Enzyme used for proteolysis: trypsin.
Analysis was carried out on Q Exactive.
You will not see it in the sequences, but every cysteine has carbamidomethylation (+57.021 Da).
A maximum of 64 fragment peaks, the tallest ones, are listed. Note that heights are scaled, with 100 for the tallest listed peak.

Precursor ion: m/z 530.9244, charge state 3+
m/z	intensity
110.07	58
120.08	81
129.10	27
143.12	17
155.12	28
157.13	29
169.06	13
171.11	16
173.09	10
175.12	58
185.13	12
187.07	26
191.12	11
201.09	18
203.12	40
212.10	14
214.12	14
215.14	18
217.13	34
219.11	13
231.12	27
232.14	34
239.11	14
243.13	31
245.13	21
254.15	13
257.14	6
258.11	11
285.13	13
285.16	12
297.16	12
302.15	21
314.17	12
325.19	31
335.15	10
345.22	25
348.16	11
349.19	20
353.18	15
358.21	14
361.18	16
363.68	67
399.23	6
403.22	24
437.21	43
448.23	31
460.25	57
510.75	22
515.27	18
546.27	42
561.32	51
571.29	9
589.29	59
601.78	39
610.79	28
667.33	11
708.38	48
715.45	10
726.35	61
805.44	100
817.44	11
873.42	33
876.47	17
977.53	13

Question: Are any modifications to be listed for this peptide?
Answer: Nope.

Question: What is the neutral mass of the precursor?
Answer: 1589.751 Da, found by subtracting 1.00728 from the m/z and multiplying the difference by 3.

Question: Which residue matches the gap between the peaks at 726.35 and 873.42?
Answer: They sit 147.07 apart, and that matches phenylalanine (F) (residue mass 147.07).

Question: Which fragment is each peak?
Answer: {"110.07": "immonium H", "120.08": "immonium F", "157.13": "AL-CO internal", "169.06": "b2-H2O+", "173.09": "EA-CO internal", "175.12": "y1+", "185.13": "AL internal", "187.07": "b2+", "191.12": "AF-CO internal", "201.09": "EA internal", "215.14": "LE-CO internal", "219.11": "AF internal", "232.14": "y2+", "243.13": "LE internal", "257.14": "FH-CO internal", "258.11": "b3+", "285.13": "FH internal", "314.17": "ALE internal", "348.16": "EAF internal", "353.18": "b4-H2O+", "361.18": "y3+", "363.68": "y6++", "437.21": "y7++", "460.25": "y4+", "510.75": "y8++", "546.27": "y9++", "571.29": "y5-H2O+", "589.29": "y5+", "601.78": "y10-H2O++", "610.79": "y10++", "667.33": "y11++", "726.35": "y6+", "873.42": "y7+"}

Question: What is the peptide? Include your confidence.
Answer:
1) EGALEAFFHEVEGR (prob. 0.99)
Likely also present: VMAVNVTAPFLLCR [z=3] - b2+ 231.12, b3+ 302.15, y2+ 335.15, y3+ 448.23, y4+ 561.32, y5+ 708.38, y6+ 805.44, y7+ 876.47, y8+ 977.53